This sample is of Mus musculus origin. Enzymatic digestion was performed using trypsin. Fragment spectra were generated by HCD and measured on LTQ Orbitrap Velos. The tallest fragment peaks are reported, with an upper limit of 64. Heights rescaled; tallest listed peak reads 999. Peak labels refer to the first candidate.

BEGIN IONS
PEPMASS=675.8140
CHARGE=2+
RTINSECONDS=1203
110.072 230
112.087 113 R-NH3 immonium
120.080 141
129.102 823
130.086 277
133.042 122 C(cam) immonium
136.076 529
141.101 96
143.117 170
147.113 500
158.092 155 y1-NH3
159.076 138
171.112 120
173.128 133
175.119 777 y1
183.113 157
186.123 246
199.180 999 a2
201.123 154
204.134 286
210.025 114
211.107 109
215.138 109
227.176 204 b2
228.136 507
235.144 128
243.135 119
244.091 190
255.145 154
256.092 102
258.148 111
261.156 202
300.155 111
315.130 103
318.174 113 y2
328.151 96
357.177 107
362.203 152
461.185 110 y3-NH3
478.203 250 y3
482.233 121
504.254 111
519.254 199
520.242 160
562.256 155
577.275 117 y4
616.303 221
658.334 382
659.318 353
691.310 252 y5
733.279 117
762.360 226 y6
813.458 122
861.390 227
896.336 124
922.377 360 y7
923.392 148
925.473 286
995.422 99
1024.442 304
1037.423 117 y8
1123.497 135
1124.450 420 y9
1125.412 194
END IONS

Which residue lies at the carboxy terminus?
That is arginine (R).

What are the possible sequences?
LLSDC[Carbamidomethyl]ANVC[Carbamidomethyl]E[Methyl]R (prob. 90%)

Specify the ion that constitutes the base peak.
m/z 199.180, ion a2, the first 2 residues (LL), charge 1+, minus CO.